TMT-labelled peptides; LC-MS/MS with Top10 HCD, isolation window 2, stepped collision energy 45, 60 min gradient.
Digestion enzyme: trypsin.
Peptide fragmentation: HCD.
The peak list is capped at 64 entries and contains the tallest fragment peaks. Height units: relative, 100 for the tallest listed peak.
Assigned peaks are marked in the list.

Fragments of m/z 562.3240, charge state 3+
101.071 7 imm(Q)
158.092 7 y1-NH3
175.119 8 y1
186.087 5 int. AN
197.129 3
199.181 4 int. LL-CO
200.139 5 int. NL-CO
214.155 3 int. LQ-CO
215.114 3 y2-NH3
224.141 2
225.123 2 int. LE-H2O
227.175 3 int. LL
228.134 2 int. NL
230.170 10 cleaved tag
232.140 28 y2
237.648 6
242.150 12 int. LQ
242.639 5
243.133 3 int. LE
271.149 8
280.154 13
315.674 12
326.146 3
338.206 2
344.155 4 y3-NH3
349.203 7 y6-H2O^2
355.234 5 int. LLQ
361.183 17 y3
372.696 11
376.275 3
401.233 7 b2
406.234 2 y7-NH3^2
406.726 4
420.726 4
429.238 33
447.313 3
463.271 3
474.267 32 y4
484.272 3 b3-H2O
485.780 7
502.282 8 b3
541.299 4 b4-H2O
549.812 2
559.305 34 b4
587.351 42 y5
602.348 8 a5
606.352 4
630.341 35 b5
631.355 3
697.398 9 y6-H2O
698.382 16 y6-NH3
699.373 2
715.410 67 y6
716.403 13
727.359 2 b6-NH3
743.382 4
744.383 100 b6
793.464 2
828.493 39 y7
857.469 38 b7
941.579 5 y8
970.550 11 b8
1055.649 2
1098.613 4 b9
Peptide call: (tmt)-GNTGANLLQLLEGR - 0.99
Formula: C69[13C]4H126N21[15N]O23 | Monoisotopic mass: 1683.9471 Da | Mass error: +1.8 ppm | Bonds covered: 12 of 13 | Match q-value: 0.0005